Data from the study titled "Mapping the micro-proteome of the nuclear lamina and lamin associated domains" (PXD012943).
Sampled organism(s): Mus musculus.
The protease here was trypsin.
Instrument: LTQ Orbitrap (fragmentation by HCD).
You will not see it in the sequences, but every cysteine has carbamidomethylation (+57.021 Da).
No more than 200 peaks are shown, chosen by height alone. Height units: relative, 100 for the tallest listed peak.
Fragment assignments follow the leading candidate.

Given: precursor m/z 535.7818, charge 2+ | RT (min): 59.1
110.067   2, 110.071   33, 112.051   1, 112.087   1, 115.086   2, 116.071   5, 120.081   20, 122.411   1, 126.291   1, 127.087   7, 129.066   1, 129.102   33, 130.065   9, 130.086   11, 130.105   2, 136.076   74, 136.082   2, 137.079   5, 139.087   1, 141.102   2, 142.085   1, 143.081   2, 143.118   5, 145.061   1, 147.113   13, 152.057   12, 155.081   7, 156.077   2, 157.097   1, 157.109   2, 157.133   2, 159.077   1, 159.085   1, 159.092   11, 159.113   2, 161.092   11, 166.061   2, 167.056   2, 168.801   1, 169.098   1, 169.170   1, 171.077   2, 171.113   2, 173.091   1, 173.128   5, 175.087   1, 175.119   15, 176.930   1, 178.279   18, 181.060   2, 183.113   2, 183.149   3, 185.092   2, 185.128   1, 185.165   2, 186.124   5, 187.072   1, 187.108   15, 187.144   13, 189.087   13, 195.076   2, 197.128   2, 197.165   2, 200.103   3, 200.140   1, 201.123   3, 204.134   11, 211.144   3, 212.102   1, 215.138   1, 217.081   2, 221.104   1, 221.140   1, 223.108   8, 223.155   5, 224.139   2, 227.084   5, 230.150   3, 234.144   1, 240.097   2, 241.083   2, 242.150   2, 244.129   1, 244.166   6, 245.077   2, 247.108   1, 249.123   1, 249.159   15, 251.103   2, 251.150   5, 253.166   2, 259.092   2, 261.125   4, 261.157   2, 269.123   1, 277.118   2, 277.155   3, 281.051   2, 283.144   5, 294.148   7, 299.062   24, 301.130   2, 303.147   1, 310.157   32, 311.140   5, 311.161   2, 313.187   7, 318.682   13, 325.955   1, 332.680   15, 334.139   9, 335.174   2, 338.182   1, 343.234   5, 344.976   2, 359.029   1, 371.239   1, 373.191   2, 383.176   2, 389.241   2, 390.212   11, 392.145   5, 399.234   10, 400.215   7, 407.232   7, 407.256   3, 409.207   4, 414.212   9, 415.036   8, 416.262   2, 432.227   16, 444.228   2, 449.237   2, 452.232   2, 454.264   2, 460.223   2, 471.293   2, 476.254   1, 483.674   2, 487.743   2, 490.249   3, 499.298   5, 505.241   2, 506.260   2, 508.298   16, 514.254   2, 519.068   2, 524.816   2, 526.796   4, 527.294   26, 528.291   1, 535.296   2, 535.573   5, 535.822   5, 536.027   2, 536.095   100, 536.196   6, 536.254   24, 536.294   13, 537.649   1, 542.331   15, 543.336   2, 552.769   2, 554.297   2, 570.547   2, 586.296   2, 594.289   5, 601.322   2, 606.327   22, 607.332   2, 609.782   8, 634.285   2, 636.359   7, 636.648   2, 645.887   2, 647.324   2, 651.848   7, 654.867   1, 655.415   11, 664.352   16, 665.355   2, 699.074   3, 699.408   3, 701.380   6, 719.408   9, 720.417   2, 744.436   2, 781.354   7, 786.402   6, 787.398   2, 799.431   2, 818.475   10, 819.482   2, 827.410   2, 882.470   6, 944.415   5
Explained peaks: 129.10 = y1-H2O; 130.09 = y1-NH3; 130.11 = y1-H2O iso1; 136.08 = Y immonium; 137.08 = Y immonium iso1; 147.11 = y1; 161.09 = a2; 171.08 = b2-H2O; 189.09 = b2; 230.15 = y2-CH4SO; 277.12 = y2-NH3; 294.15 = y2; 313.19 = internal-IAQ; 334.14 = b3-H2O; 343.23 = y3-CH4SO; 407.23 = y3; 460.22 = internal-AQLM(+15.99); 471.29 = y4-CH4SO; 476.25 = y8-H2O 2+; 542.33 = y5-CH4SO; 543.34 = y5-CH4SO iso1; 606.33 = y5; 607.33 = y5 iso1; 655.42 = y6-CH4SO; 719.41 = y6; 720.42 = y6 iso1; 818.48 = y7-CH4SO; 819.48 = y7-CH4SO iso1; 882.47 = y7
Ranking:
1. TSYIAQLM(+15.99)K (prob. 0.99)
Mods: oxidation on M8 | Chemical formula: C47H79N11O15S | Calculated monoisotopic mass: 1069.5478 Da | Mass error: +1.2 ppm | Matched intensity: 25% | Cleavages seen: 6 of 8 | Measured neutral mass: 1069.549 Da | Stretches of unproven order: T1-S2, A5-Q6
Likely interfering peptide: RIEQHYFEDWGK/3 at m/z 536.59, with 204.13 = y2; 390.21 = y3; 399.23 = b3; 505.24 = y4; 527.29 = b4; 634.29 = y5; 664.35 = b5; 781.35 = y6; 827.41 = b6; 944.42 = y7